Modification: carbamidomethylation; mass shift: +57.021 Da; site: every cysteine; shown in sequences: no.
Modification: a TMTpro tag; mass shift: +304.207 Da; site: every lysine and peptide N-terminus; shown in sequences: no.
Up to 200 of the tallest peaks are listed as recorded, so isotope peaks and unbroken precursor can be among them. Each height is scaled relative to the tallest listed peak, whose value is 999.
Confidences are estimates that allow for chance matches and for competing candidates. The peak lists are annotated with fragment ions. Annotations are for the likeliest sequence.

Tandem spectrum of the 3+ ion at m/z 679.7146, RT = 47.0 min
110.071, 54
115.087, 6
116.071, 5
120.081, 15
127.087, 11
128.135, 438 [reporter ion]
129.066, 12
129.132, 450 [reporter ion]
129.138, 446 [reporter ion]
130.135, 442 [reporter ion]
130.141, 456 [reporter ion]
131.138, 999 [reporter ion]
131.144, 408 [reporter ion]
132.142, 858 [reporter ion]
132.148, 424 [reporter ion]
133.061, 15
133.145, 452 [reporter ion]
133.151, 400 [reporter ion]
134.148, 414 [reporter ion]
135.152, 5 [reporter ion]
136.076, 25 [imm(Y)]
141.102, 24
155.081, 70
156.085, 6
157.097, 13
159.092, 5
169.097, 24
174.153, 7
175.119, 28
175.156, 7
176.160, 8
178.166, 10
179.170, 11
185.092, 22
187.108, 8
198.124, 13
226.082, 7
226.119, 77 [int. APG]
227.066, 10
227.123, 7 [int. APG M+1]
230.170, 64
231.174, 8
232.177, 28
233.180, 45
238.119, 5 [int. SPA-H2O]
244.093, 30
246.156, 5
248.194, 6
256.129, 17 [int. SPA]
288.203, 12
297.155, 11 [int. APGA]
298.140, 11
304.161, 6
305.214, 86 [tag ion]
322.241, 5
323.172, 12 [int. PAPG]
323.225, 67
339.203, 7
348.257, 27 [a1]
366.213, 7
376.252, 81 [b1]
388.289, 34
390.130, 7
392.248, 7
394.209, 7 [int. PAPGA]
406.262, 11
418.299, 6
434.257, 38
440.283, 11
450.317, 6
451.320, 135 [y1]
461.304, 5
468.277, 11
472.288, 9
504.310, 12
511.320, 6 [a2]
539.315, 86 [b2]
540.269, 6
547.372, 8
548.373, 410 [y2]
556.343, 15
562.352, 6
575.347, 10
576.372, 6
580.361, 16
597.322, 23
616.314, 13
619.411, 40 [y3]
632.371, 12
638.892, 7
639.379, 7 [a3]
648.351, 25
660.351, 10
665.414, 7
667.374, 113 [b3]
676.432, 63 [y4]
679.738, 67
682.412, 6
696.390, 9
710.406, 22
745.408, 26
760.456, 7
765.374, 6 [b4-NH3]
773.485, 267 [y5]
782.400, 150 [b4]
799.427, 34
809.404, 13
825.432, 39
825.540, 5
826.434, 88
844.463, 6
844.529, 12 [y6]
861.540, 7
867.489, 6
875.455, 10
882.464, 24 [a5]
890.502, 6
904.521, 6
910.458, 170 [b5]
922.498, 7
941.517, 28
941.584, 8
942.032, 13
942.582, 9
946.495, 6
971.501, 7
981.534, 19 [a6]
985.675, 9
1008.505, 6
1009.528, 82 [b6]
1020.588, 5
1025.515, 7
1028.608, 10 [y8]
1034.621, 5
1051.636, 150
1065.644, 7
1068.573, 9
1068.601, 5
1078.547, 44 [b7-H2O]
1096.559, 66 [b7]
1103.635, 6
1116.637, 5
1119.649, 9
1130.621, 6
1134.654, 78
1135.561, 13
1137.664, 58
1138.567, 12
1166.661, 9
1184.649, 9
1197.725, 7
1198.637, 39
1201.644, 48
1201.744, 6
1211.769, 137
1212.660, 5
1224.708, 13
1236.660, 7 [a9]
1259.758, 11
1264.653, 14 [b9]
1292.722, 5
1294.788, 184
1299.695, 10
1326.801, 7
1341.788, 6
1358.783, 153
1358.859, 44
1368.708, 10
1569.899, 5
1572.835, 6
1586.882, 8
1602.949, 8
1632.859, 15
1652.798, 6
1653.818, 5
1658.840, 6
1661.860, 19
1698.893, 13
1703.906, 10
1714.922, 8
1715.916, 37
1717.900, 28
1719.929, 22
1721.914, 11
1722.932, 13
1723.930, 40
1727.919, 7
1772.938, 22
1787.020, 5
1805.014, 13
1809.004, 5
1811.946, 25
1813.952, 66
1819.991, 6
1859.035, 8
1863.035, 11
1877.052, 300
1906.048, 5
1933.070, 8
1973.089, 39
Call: AYQDQVSPAPGAPK
Chance of being right: 99%
Elemental formula: C79[13C]14H147N19[15N]4O27
Precursor error: +1.6 ppm
Bond coverage: 13 of 13
Neutral mass: 2036.122 Da

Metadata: The sample was taken from Rattus norvegicus. Experimental condition: material: hippocampus; time: aged (70 weeks old at start); tmt mix: ethanol gavage and water gavage rats; fraction: 24. Cleaved with trypsin. The peptides were measured on Q Exactive HF.